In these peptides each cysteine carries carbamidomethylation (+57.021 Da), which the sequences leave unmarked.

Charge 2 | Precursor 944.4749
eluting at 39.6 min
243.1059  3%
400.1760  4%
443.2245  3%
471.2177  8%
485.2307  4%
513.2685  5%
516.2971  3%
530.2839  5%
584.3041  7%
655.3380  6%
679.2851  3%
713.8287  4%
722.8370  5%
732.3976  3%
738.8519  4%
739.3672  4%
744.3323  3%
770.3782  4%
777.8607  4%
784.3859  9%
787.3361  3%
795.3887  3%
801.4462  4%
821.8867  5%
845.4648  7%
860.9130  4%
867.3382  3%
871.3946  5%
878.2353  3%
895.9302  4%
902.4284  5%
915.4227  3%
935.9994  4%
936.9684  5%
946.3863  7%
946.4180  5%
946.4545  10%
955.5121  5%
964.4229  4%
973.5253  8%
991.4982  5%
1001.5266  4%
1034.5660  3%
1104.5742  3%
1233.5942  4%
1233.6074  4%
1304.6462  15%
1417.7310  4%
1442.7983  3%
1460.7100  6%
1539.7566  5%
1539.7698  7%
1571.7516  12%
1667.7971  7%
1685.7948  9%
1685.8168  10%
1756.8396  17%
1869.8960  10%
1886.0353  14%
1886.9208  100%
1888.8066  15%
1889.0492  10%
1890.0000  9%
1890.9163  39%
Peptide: AVNDAIAEMQKDGTLQAL
Estimated confidence: confident, 99%
PTMs: none | Molecular formula: C79H134N22O29S | Calculated monoisotopic mass: 1886.9408 Da | Share of listed intensity explained: 28% | Backbone bonds with an ion: 10 of 17 | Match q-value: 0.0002 | From protein: L-cystine-binding protein TcyJ (tcyJ, P0AEM9) | Taxon: Escherichia coli | Observed mass: 1886.935 Da | Specificity: one end was not made by the enzyme
Peaks accounted for: 845.4648 = y8 | 973.5253 = y9 | 1104.5742 = y10 | 1233.6074 = y11 | 1304.6462 = y12 | 1417.7310 = y13 | 400.1760 = b4 | 471.2177 = b5 | 584.3041 = b6 | 655.3380 = b7 | 784.3859 = b8 | 915.4227 = b9 | 722.8370 = b14^2 | 1685.8168 = b16 | 1756.8396 = b17 | 955.5121 = y9-H2O | 713.8287 = b14-H2O^2 | 1539.7566 = b15-H2O | 770.3782 = b15-H2O^2 | 1667.7971 = b16-H2O | 443.2245 = a5

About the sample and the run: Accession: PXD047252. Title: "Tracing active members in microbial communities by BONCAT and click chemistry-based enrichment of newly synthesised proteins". The study's record names Saccharomyces cerevisiae and Escherichia coli str. K-12 substr. W3110. Sample details: extract: newly synthesised protein eluate (amino acid-blocked streptavidin beads). For digestion, trypsin was used. Data acquired on Bruker Daltonics timsTOF series.